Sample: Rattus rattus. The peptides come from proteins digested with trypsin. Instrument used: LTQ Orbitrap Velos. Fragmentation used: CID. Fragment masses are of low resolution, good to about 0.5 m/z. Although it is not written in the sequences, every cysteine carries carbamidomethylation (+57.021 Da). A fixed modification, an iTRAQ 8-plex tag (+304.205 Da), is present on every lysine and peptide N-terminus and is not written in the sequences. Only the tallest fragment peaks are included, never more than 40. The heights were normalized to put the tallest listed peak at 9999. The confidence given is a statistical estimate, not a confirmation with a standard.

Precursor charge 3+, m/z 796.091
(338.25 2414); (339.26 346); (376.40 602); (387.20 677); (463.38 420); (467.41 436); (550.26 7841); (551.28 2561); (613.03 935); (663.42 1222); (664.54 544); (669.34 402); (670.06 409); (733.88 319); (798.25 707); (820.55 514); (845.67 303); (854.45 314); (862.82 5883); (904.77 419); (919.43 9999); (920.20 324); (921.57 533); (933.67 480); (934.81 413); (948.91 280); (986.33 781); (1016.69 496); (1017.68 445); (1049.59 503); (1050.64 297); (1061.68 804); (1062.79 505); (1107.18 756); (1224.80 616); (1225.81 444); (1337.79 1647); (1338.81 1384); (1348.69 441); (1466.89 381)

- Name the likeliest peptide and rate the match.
  ASPFLLQYIQEEIPDYR
Probability: 99%
Close rivals: -

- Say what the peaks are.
  919.43 b13++, 550.26 y4, 862.82 b12++, 551.28 y4 iso1, 338.25 y2, 1337.79 b9, 1338.81 b9 iso1, 663.42 y5, 613.03 b8++, 1061.68 b7, 798.25 b11++, 1224.80 b8, 376.40 b1, 664.54 y5 iso1, 921.57 y7, 820.55 b5, 1062.79 b7 iso1, 1049.59 y8, 933.67 b6, 1225.81 b8 iso1, 463.38 b2, 1050.64 y8 iso1